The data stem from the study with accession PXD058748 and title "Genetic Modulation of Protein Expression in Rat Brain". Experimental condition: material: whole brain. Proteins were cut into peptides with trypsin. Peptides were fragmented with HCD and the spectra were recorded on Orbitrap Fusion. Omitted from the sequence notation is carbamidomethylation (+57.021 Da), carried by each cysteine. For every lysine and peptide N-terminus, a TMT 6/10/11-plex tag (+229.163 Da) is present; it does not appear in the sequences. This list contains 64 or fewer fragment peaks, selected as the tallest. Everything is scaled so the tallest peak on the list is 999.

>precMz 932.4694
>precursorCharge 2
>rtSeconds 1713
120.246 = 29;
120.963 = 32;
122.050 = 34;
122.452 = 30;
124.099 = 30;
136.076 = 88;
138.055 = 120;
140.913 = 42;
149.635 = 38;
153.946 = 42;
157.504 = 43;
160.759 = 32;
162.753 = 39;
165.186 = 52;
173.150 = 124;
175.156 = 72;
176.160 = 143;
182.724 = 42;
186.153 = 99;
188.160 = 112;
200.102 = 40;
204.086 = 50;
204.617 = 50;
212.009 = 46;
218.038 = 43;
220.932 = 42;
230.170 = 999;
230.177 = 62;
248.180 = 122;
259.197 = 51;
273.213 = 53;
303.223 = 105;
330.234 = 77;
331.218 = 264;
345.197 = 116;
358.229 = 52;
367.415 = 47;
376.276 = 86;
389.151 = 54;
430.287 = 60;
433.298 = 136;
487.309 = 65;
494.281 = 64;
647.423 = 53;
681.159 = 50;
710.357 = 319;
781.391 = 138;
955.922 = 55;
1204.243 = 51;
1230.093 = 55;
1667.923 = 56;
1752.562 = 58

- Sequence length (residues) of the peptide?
  12 residues in total.

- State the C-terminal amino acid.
  K = lysine.

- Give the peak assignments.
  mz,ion
376.276,y_1+
433.298,y_2+
331.218,b_1+
494.281,b_2+
710.357,b_4+
781.391,b_5+
303.223,a_1+
136.076,immonium Y
230.170,intact tag

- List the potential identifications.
  TYTDAMQNYNGK - 99%

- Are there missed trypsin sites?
  None were missed.

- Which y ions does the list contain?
  y1 and y2.